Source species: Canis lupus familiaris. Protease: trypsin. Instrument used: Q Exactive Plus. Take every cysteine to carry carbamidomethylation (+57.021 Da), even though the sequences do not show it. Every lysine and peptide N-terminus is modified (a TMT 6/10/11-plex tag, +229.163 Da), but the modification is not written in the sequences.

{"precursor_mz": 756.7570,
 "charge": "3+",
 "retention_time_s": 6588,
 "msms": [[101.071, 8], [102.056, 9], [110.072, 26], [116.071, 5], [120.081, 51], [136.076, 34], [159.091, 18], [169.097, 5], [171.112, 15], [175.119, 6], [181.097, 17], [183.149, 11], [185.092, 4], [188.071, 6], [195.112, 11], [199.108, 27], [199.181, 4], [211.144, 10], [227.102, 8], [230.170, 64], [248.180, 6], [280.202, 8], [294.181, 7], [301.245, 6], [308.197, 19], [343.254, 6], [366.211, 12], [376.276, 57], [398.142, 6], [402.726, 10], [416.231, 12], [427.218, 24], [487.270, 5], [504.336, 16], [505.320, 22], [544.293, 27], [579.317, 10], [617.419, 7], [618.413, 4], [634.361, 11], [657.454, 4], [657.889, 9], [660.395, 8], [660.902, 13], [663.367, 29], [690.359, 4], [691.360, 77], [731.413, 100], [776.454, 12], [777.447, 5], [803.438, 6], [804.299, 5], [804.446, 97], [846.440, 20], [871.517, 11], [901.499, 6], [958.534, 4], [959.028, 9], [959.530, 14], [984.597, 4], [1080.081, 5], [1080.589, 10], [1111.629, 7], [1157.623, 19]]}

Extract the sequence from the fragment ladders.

Since the precursor at m/z 756.7570 has charge 3+, its neutral mass is 2267.249 Da.

Here is the y series, read from the C-terminus and starting from water plus a proton (19.018):
y1 376.276: +357.258 = K(+229.16)
y2 505.320: +129.044 = E
y3 634.361: +129.041 = E
y4 731.413: +97.052 = P
y5 846.440: +115.027 = D
y6 959.530: +113.090 = L/I
y8 1157.623: +198.093 = possibly P + T (order not shown)
From: last y ion; to: whole peptide (MH+); difference: 1110.63 = a stretch that the mass alone does not identify

Start at 1.007 (a proton) and follow the b series from the N-terminus:
b? 416.231: +415.224 = possibly W, or A + D, or E + G, after taking off the terminal +229.16 (order not shown)
b? 487.270: +71.039 = A
b? 544.293: +57.023 = G
b? 691.360: +147.067 = F
b? 804.446: +113.086 = L/I
b? 901.499: +97.053 = P
b? 1111.629: +210.130 = possibly L/I + P (order not shown)

The steps fix <415.224>AGFLP<210.130><198.093>LDPEEK, where a mass stands for residues that they leave open. Each L may be isoleucine.

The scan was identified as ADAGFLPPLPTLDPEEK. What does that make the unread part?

The gap of 415.224 is (tmt)-AD, calculated 415.227.
The gap of 210.130 is PL, calculated 210.137.
The gap of 198.093 is PT, calculated 198.100.
Its calculated mass is 2267.245 Da, and the precursor gives 2267.249.

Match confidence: 0.99
Fragment matches: 376.276 is y1, 505.320 is y2, 634.361 is y3, 731.413 is y4, 366.211 is y4++, 846.440 is y5, 959.530 is y6, 1157.623 is y8, 579.317 is y8++, 416.231 is b2, 487.270 is b3, 544.293 is b4, 691.360 is b5, 804.446 is b6, 901.499 is b7, 1111.629 is b9, 663.367 is a5, 776.454 is a6, 171.112 is PT-CO internal, 181.097 is PT-H2O internal, 183.149 is LP-CO internal, 195.112 is PP internal, 199.108 is PT internal, 211.144 is LP internal, 227.102 is PE internal, 308.197 is LPP internal, 427.218 is PTLD internal, 102.056 is imm. E, 120.081 is imm. F, 230.170 is tag ion